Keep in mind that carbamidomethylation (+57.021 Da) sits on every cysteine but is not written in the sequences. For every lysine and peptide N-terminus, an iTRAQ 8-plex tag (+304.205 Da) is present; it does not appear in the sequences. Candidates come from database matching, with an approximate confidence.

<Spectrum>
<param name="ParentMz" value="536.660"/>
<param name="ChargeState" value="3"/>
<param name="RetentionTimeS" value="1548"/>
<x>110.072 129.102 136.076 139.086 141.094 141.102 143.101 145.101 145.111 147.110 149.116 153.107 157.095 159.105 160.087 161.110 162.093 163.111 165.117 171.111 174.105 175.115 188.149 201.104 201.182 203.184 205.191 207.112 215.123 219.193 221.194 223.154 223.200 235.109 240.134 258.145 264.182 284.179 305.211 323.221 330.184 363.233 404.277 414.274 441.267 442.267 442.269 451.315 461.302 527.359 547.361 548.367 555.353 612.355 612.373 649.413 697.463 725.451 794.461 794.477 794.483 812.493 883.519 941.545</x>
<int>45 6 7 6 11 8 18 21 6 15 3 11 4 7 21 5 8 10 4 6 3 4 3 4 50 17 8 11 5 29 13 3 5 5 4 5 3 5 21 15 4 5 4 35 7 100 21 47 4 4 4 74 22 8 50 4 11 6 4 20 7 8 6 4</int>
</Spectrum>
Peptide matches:
- HIGISFTPK | 0.99
PTMs: only the fixed ones | Molecular formula: C61[13C]14H122N18[15N]2O18 | Theoretical neutral mass: 1606.9656 Da | Source protein: Filamin-C (Flnc, Q8VHX6) | Residues: 2001-2009 | Neutral mass: 1606.958 Da
Peak identities:
y1: 451.315
y2: 548.367
y3: 649.413
y5: 883.519
y5(2+): 442.267
b1: 442.269
b2: 555.353
b3: 612.373
b4: 725.451
b4(2+): 363.233
b5: 812.493
b5-H2O: 794.483
b6-H2O: 941.545
a1: 414.274
a2: 527.359
a4: 697.463
int IG: 171.111
int GIS-H2O: 240.134
int GIS: 258.145
H immonium: 110.072
tag ion: 305.211

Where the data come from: Biological source: Mus musculus. Recorded for this sample: material: cultured fibroblast cells; time: 24 h treatment; medium: DMEM with 10% fetal bovine serum; mixed in run: normal NIH-3T3 and Ras-transformed NIH-3T3 cells treated with vehicle (DMSO), geldanamycin, PU-H71 or pochoxime A. The enzyme used for digestion was trypsin. Which instrument? TripleTOF 5600.